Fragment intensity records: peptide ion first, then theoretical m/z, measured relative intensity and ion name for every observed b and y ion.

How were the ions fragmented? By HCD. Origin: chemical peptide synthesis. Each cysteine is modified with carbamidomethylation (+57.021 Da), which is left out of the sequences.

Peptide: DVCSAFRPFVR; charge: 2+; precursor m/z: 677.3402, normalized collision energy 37
175.119	100	y1
215.103	15	b2
274.187	6	y2
375.133	8	b3
446.761	4	y7 2+
490.277	8	y8 2+
518.309	34	y4
570.293	12	y9 2+
619.827	49	y10 2+
836.372	8	b7
1080.493	5	b9
1179.562	5	b10

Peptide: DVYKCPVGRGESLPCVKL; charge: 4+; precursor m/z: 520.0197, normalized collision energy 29
132.102	33	y1
215.103	28	b2
260.152	2	y4 2+
260.197	20	y2
308.678	96	y5 2+
359.265	9	y3
378.166	5	b3
408.736	2	y7 2+
471.262	5	y13 3+
501.768	3	y9 2+
506.261	3	b4
519.296	22	y4
524.606	2	y14 3+
567.304	7	y15 3+
608.329	30	y11 2+
616.349	100	y5
621.659	57	y16 3+
631.303	15	b11 2+
657.864	7	y12 2+
666.292	32	b5
674.819	96	b12 2+
706.390	32	y13 2+
731.361	24	b13 2+
786.405	32	y14 2+
909.437	4	b16 2+

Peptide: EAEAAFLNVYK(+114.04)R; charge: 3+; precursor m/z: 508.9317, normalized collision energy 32
175.119	15	y1
201.087	19	b2
290.664	3	y3 2+
330.130	4	b3
340.198	5	y4 2+
397.219	4	y5 2+
417.257	20	y2
453.761	5	y6 2+
472.204	7	b5
527.296	6	y7 2+
562.814	2	y8 2+
580.320	100	y3
598.333	2	y9 2+
679.389	45	y4
732.356	3	b7
793.432	88	y5
846.399	2	b8
906.516	27	y6
1053.584	7	y7
1124.621	2	y8

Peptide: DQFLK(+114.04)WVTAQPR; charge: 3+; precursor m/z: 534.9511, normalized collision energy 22
175.119	1	y1
244.093	32	b2
272.172	8	y2
286.661	9	y5 2+
336.195	7	y6 2+
373.695	2	b5 2+
391.161	12	b3
400.230	8	y3
429.235	9	y7 2+
466.735	8	b6 2+
471.267	21	y4
504.245	9	b4
516.269	15	b7 2+
550.304	14	y8 2+
566.793	5	b8 2+
572.315	100	y5
606.846	17	y9 2+
671.383	25	y6
680.380	48	y10 2+
746.383	10	b5
857.463	11	y7
932.462	16	b6
1031.531	5	b7

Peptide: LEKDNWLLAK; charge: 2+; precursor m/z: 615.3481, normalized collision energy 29
147.113	29	y1
218.150	42	y2
243.134	23	b2
331.234	24	y3
371.229	5	b3
444.318	13	y4
450.235	3	b7 2+
486.256	12	b4
494.285	100	y8 2+
558.806	33	y9 2+
600.299	3	b5
630.397	6	y5
744.440	16	y6
786.378	8	b6
859.467	56	y7
899.462	16	b7
987.562	57	y8
1012.546	11	b8
1083.583	7	b9
1116.605	13	y9

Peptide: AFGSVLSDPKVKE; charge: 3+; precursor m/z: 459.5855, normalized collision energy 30
148.060	12	y1
219.113	44	b2
276.155	23	y2
300.689	80	y5 2+
375.224	11	y3
401.719	7	y7 2+
458.261	40	y8 2+
462.235	1	b5
503.319	7	y4
507.795	17	y9 2+
551.311	13	y10 2+
575.319	1	b6
579.822	51	y11 2+
600.372	100	y5
653.356	28	y12 2+
715.398	15	y6
802.430	68	y7
915.515	42	y8
1014.583	4	y9

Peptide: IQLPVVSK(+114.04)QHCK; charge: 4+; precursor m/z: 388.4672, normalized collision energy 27
147.113	8	y1
242.150	40	b2
307.143	19	y2
334.171	2	y7 3+
355.234	48	b3
367.194	25	y8 3+
399.545	11	y9 3+
407.703	13	y5 2+
444.202	11	y3
451.219	100	y6 2+
452.287	22	b4
500.753	90	y7 2+
550.287	8	y8 2+
551.355	15	b5
572.261	12	y4
598.814	13	y9 2+
814.399	7	y5
901.431	13	y6
1000.499	3	y7

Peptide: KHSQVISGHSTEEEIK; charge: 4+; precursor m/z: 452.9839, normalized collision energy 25
147.113	7	y1
241.130	4	b4 2+
259.645	3	y4 2+
260.197	17	y2
266.161	3	b2
290.664	14	b5 2+
325.510	5	b9 3+
347.206	9	b6 2+
354.521	3	b10 3+
410.538	6	y11 3+
443.561	2	y12 3+
481.252	5	b4
486.735	8	y8 2+
487.762	3	b9 2+
515.246	8	y9 2+
517.246	3	b14 3+
518.282	3	y4
558.762	100	y10 2+
560.944	2	y15 3+
580.320	16	b5
615.304	65	y11 2+
646.323	4	b12 2+
647.325	7	y5
664.838	13	y12 2+
710.844	9	b13 2+
748.372	6	y6
775.366	8	b14 2+
835.404	12	y7

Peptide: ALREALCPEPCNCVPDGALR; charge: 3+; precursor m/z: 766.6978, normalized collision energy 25
175.119	2	y1
288.203	2	y2
314.674	11	y6 2+
341.230	2	b3
364.208	1	y7 2+
407.716	6	b7 2+
416.262	8	y4
456.242	5	b8 2+
501.245	1	y9 2+
520.763	9	b9 2+
531.289	2	y5
541.309	3	b5
581.261	1	y10 2+
628.341	70	y6
629.787	100	y11 2+
649.305	2	b11 2+
654.393	22	b6
706.326	2	b12 2+
727.410	12	y7
742.835	20	y13 2+
786.342	10	b13 2+
814.424	52	b7
822.850	7	y14 2+
835.876	8	b14 2+
887.440	8	y8
1001.483	11	y9
1040.519	56	b9
1161.514	3	y10
1258.567	35	y11
1297.603	1	b11
1484.662	2	y13
1670.745	2	b14

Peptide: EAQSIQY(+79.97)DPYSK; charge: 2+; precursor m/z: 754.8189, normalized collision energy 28
147.113	7	y1
201.087	2	b2
234.145	27	y2
329.146	16	b3
397.208	7	y3
416.178	12	b4
490.692	10	y7 2+
494.261	100	y4
529.262	2	b5
547.234	7	y8 2+
609.288	21	y5
654.779	7	y10 2+
852.318	56	y6
980.376	85	y7
1015.377	2	b8
1093.460	40	y8
1180.492	79	y9

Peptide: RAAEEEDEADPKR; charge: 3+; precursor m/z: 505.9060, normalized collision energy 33
175.119	17	y1
200.637	91	y3 2+
228.146	3	b2
258.150	4	y4 2+
279.138	2	b5 2+
293.669	14	y5 2+
299.183	13	b3
303.214	8	y2
343.659	3	b6 2+
358.190	9	y6 2+
400.267	100	y3
415.704	8	y7 2+
428.225	34	b4
465.694	3	b8 2+
480.225	2	y8 2+
515.294	27	y4
557.268	52	b5
586.331	37	y5
686.310	33	b6
715.373	18	y6
801.337	60	b7
830.400	17	y7
930.380	24	b8
959.443	3	y8
1001.417	3	b9
1116.444	23	b10